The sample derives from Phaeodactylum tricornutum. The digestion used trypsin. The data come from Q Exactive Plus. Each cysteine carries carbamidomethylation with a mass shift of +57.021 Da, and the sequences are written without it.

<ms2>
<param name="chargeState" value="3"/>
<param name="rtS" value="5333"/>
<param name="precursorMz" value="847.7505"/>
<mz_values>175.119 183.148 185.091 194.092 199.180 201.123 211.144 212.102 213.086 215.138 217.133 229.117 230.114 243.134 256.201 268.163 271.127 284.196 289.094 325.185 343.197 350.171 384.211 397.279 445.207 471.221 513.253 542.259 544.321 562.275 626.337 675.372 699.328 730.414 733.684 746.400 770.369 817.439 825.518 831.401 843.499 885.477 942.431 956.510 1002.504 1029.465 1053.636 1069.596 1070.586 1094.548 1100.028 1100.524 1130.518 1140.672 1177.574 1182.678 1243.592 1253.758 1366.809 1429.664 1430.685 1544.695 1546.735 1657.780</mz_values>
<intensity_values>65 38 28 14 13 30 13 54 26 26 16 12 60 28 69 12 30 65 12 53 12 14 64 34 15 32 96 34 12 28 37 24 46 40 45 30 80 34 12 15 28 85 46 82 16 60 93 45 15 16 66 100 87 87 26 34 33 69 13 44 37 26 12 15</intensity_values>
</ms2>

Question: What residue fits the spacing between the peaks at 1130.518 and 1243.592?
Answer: For a gap of 113.074, the match is leucine or isoleucine (L/I), with residue mass 113.084.

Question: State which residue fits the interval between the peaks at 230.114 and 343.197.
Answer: The distance between the peaks is 113.083, which fits the residue mass of leucine or isoleucine (L/I), 113.084.

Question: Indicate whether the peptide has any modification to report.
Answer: No, none to report.

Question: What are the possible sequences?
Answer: QTLPPFEALDWLTSGWHNLCR
Match probability: 0.99

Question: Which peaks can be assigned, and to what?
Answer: 175.119 -> y1; 562.275 -> y4; 699.328 -> y5; 350.171 -> y5²⁺; 942.431 -> y7; 1029.465 -> y8; 1130.518 -> y9; 1243.592 -> y10; 1429.664 -> y11; 1544.695 -> y12; 1657.780 -> y13; 1100.028 -> y18²⁺; 733.684 -> y18³⁺; 230.114 -> b2; 343.197 -> b3; 212.102 -> b2-H2O; 213.086 -> b2-NH3; 325.185 -> b3-H2O; 1094.548 -> b10-H2O; 445.207 -> int. PFEA; 471.221 -> int. PPFE; 542.259 -> int. PPFEA; 1100.524 -> y18²⁺ 13C